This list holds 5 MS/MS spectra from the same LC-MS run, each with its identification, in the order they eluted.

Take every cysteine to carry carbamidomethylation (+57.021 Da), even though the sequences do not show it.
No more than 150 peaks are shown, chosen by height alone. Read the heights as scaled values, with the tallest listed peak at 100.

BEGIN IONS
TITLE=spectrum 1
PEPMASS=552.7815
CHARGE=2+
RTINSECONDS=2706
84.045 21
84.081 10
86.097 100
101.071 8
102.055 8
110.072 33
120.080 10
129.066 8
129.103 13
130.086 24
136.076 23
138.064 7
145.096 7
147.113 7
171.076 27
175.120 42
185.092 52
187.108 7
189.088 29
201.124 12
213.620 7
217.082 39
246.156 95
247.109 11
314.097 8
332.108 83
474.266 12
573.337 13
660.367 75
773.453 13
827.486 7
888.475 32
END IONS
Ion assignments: [(175.12, "y1"), (246.16, "y2"), (474.27, "y4"), (573.34, "y5"), (660.37, "y6"), (773.45, "y7"), (888.48, "y8"), (217.08, "b2"), (332.11, "b3"), (314.10, "b3-H2O"), (189.09, "a2"), (187.11, "SV internal"), (201.12, "LS internal"), (86.10, "immonium L/I")]
Peptide candidates:
  TDDLSVIDAR, 99%
Calculated mass: 1103.5459 Da
Precursor mass error: +2.3 ppm
Bonds covered: 7 of 9

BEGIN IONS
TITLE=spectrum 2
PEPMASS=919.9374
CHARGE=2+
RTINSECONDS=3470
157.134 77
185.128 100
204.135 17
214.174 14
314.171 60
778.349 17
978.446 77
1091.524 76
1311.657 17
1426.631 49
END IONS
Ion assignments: [(204.14, "y2"), (778.35, "y8"), (978.45, "y10"), (1091.52, "y11"), (1426.63, "y14"), (185.13, "b2"), (314.17, "b3"), (157.13, "a2")]
Peptide candidates:
  ALEVDGYIAESGTEAEGK, 90%
Calculated mass: 1837.8582 Da
Precursor mass error: +1.1 ppm
Bonds covered: 7 of 17

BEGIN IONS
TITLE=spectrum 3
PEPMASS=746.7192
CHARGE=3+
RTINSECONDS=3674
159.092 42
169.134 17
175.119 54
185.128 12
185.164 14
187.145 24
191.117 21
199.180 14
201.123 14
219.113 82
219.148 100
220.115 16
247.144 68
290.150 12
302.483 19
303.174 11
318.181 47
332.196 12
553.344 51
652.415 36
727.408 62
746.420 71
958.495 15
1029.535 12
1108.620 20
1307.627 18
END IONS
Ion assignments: [(175.12, "y1"), (303.17, "y2"), (727.41, "y6"), (958.50, "y9"), (1029.54, "y10"), (1307.63, "y12"), (247.14, "b2"), (318.18, "b3"), (219.15, "a2"), (185.13, "AL internal"), (191.12, "FA-CO internal"), (201.12, "LS internal"), (219.11, "FA internal"), (290.15, "FAA internal"), (220.12, "FA internal isotope")]
Peptide candidates:
  VFAALSDVKYDASGSPVVEQR, 90%
Calculated mass: 2237.1328 Da
Precursor mass error: +1.3 ppm
Bonds covered: 8 of 20

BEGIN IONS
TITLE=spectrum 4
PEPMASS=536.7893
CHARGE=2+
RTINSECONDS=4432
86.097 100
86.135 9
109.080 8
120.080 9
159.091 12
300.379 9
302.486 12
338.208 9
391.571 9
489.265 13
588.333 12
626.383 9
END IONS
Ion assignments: [(489.27, "y5"), (588.33, "y6"), (338.21, "b3"), (86.10, "immonium L/I")]
Peptide candidates:
  [Gln->pyro-Glu]-QLLM[Oxidation]VGGVEK, 90%
Calculated mass: 1071.5634 Da
Precursor mass error: +0.6 ppm
Bonds covered: 3 of 9
From protein: Aspartate--tRNA ligase (aspS, A0ACD4B8C9)

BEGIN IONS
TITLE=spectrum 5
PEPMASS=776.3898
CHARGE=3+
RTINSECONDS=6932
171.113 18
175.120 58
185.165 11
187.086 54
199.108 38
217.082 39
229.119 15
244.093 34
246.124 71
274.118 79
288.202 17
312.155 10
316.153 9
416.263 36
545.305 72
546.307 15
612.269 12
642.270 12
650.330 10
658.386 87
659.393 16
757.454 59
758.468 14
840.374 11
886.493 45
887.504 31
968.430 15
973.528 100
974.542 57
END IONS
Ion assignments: [(175.12, "y1"), (288.20, "y2"), (416.26, "y3"), (545.31, "y4"), (658.39, "y5"), (757.45, "y6"), (886.49, "y7"), (973.53, "y8"), (274.12, "b2"), (246.12, "a2"), (171.11, "PT-CO internal"), (199.11, "PT internal"), (217.08, "SE internal"), (229.12, "ID internal"), (244.09, "DQ internal"), (546.31, "y4 isotope"), (659.39, "y5 isotope"), (887.50, "y7 isotope")]
Peptide candidates:
  SWPTPDGGSIDQLSEVIEQIR, 90%
Calculated mass: 2326.1441 Da
Precursor mass error: +1.5 ppm
Bonds covered: 9 of 20

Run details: The sample material stems from Microbacterium sp. The study examines the proteome of Microbacterium sp. HG3 exposed to 10 µM uranyl nitrate compared with unexposed control cultures. Samples were taken 30 min, 4 h and 24 h after exposure, and spectra were searched against a protein database derived from the strain's complete genome. Sample conditions: strain: HG3. Digestion enzyme: trypsin. Mass spectrometer used: Q Exactive HF.